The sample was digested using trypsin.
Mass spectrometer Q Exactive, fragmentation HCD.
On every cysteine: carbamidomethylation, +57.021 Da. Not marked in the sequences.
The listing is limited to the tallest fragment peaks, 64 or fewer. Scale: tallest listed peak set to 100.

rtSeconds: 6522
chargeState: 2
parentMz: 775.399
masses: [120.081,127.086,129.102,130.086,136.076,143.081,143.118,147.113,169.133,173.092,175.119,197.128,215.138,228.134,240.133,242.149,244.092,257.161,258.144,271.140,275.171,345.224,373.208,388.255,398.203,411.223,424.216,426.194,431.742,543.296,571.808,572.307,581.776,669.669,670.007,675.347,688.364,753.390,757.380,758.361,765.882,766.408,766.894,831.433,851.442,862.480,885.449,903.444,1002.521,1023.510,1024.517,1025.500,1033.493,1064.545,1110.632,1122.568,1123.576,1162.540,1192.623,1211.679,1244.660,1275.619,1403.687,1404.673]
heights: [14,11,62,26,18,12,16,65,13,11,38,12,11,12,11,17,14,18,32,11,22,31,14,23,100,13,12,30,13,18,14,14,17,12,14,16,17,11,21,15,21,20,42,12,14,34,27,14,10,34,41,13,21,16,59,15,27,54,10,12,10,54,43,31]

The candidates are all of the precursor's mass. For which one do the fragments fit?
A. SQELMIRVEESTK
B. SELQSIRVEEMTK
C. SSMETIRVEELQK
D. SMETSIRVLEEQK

Option C. The b and y ion matches total 2 for A, 2 for B, 10 for C and 5 for D.

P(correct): 99%
Assignments: y1+ = 147.11 | y1-H2O+ = 129.10 | b11+ = 1275.62 | b10+ = 1162.54 | b12+ = 1403.69 | parent-NH3++ = 766.89 | y2-NH3+ = 258.14 | y1-NH3+ = 130.09 | y3+ = 388.26 | y2+ = 275.17 | b9+ = 1033.49 | y2-H2O+ = 257.16 | y11++ = 688.36 | b10++ = 581.78 | y6++ = 373.21